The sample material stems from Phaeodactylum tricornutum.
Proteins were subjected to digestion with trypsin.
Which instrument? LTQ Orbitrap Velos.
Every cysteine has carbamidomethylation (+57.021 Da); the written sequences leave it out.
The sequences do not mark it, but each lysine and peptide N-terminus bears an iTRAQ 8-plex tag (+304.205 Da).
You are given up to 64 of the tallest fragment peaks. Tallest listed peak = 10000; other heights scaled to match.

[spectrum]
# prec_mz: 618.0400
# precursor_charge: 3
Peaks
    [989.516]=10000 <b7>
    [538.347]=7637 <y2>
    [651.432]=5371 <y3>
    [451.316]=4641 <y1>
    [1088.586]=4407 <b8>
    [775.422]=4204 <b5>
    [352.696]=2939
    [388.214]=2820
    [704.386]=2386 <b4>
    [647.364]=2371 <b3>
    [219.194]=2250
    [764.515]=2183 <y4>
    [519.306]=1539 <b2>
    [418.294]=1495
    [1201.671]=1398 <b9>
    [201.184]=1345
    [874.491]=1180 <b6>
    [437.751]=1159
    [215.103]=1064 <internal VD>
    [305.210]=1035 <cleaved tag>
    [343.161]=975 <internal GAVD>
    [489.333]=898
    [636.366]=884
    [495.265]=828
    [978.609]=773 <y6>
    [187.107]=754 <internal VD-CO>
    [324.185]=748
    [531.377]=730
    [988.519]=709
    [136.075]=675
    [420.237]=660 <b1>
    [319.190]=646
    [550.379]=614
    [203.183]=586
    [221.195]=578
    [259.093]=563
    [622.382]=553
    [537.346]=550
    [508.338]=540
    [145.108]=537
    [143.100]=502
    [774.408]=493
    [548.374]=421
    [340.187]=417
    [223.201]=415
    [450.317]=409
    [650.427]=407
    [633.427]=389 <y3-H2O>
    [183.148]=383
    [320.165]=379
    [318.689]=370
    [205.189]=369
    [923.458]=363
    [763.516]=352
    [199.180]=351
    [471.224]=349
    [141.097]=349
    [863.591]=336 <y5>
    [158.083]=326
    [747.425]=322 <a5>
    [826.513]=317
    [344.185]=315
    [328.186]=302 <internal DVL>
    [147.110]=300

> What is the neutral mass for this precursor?
The neutral mass is 1851.098 Da, from (m/z − 1.00728) × 3.

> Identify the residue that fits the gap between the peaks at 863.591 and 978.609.
Delta = 115.018; match: aspartate (D) (residue mass 115.027).

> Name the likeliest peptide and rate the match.
N[Deamidated]VQGAVDVLLSK
Assignment confidence: 99%
Next best: none found

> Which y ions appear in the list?
y1, y2, y3, y4, y5 and y6.

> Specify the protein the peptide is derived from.
V-type proton ATPase subunit G (PHATR_44050, B5Y573), residues 91 to 102.

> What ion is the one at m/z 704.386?
m/z 704.386 = b4; the first 4 residues (NVQG), charge 1+.

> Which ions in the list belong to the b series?
b1, b2, b3, b4, b5, b6, b7, b8 and b9.